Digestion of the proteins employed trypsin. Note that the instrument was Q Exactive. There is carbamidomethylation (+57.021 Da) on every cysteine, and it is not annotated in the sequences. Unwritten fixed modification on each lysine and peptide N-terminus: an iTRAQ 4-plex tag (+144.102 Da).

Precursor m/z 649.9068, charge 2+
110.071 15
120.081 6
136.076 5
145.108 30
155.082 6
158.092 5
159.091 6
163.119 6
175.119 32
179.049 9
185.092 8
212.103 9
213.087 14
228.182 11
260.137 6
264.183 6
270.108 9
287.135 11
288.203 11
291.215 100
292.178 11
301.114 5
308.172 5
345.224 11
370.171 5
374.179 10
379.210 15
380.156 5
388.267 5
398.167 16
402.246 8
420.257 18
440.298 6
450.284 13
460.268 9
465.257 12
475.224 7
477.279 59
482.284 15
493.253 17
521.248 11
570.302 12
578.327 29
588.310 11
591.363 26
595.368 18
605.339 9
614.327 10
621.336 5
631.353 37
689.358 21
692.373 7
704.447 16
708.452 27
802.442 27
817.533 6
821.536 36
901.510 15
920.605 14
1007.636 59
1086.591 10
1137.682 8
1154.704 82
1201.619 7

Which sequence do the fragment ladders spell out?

The 2+ precursor ion, m/z 649.9068, has neutral mass 1297.799 Da.

The y ladder begins at 19.018 (water plus a proton) and is read from the C-terminus:
y1 175.119: +156.101 = R
y2 288.203: +113.084 = L/I
y3 345.224: +57.021 = G
y4 482.284: +137.060 = H
y5 595.368: +113.084 = L/I
y6 708.452: +113.084 = L/I
y7 821.536: +113.084 = L/I
y8 920.605: +99.069 = V
y9 1007.636: +87.031 = S
The gap from the last y ion to the whole peptide (MH+) is 291.17, which corresponds to F with the terminal +144.10

b ladder, starting at 1.007 for a proton, read from the N-terminus:
b1 292.178: +291.171 = F with the terminal +144.10
b2 379.210: +87.032 = S
b4 591.363: +212.153 = a gap (could be L/I + V, in either order)
b5 704.447: +113.084 = L/I
b6 817.533: +113.086 = L/I

FSVLLLHGIR is the matched peptide, and its calculated mass is 1297.799 Da. The masses do not tell L from I, so that choice is not read from the ladders.

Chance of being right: 0.99
Fragment ions: 110.07 H immonium | 120.08 F immonium | 145.11 whole tag | 158.09 y1-NH3 | 175.12 y1 | 264.18 a1 | 288.20 y2 | 292.18 b1 | 308.17 int LHG | 345.22 y3 | 379.21 b2 | 450.28 a3 | 460.27 b3-H2O | 465.26 y4-NH3 | 482.28 y4 | 591.36 b4 | 595.37 y5 | 704.45 b5 | 708.45 y6 | 817.53 b6 | 821.54 y7 | 920.61 y8 | 1007.64 y9